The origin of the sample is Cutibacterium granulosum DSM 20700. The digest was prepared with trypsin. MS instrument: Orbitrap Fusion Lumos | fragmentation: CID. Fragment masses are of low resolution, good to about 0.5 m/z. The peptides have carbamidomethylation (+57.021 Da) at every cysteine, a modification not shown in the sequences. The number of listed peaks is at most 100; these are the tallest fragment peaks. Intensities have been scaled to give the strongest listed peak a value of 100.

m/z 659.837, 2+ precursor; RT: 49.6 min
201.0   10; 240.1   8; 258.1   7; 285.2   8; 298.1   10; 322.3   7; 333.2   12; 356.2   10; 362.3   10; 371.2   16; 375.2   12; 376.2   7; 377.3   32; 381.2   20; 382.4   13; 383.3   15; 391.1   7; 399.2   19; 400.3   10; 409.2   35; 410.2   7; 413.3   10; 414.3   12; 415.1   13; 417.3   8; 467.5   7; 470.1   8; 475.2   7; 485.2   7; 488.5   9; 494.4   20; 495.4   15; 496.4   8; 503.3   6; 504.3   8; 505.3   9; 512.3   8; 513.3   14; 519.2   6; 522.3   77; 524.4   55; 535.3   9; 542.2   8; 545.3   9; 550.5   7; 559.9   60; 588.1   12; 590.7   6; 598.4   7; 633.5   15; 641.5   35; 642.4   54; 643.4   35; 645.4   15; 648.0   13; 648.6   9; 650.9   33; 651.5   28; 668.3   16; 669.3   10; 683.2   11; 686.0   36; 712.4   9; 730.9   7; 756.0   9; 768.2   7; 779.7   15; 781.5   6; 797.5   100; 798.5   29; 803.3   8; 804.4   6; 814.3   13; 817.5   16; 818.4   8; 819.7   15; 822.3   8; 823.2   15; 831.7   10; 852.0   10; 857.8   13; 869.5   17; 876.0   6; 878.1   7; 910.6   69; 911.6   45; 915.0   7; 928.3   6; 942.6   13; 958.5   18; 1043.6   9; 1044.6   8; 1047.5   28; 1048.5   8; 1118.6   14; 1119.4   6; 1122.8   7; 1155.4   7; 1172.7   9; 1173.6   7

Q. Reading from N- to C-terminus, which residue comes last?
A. K (lysine).

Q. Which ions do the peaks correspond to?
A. 201.0 b2; 258.1 y2-H2O; 377.3 y3; 381.2 a4; 391.1 b4-H2O; 409.2 b4; 410.2 b4 isotope; 504.3 b5-H2O; 505.3 y4; 522.3 b5; 524.4 y8²⁺; 559.9 y9²⁺; 650.9 parent-H2O²⁺; 668.3 y5; 797.5 y6; 798.5 y6 isotope; 814.3 b7; 910.6 y7; 911.6 y7 isotope; 942.6 b8; 1043.6 b9; 1047.5 y8; 1048.5 y8 isotope; 1118.6 y9; 1119.4 y9 isotope; 1172.7 b10; 1173.6 b10 isotope

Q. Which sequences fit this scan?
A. SIAHIEYQTEK - confident

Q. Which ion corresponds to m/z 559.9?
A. Peak at m/z 559.9, assigned y9²⁺: the last 9 residues (AHIEYQTEK), charge 2+.

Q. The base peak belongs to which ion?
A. The ion y6 gives the peak at m/z 797.5; it corresponds to the last 6 residues (EYQTEK), charge 1+.

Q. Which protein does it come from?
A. Elongation factor Tu (tuf, U1G9Y4), residues 66 to 76.

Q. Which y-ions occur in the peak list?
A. y3, y4, y5, y6, y7, y8 and y9.